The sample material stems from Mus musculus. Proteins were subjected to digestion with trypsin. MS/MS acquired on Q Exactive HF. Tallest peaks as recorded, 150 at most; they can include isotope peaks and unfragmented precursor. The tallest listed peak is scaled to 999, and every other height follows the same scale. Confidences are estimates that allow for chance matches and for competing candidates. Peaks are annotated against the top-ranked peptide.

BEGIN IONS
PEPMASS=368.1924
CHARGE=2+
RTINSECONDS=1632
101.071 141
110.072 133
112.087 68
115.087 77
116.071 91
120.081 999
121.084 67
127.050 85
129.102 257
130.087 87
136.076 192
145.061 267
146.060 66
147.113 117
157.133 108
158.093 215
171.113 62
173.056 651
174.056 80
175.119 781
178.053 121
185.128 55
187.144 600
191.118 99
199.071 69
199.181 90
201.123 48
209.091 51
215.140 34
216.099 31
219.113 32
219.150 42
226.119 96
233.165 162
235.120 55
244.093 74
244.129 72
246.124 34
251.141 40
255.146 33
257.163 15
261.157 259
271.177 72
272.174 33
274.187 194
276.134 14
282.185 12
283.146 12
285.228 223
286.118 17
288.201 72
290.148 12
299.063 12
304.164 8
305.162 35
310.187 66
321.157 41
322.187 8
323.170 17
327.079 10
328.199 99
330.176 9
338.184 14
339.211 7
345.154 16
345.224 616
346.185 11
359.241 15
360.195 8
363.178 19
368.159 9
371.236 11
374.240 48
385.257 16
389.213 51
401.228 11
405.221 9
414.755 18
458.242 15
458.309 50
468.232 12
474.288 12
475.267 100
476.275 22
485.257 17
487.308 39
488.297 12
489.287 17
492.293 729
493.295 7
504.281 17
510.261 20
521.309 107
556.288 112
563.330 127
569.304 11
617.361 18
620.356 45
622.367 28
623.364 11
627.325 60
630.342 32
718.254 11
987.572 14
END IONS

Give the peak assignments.
- Imm-R-NH3, 112.087
- Imm-F, 120.081
- Imm-F isotope, 121.084
- a2, 145.061
- y1-NH3, 158.093
- int GI, 171.113
- b2, 173.056
- y1, 175.119
- int AF-CO, 191.118
- a3, 216.099
- int AF, 219.113
- b3, 244.093
- y2-NH3, 271.177
- int GAF, 276.134
- y2, 288.201
- y3-NH3, 328.199
- y3, 345.224
- y4-NH3, 475.267
- y4, 492.293
- y4 isotope, 493.295
- y5, 563.330
- y6, 620.356

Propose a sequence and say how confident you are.
DGAFGIR (99%)

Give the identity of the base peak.
That peak, m/z 120.081, is Imm-F: the immonium ion of phenylalanine.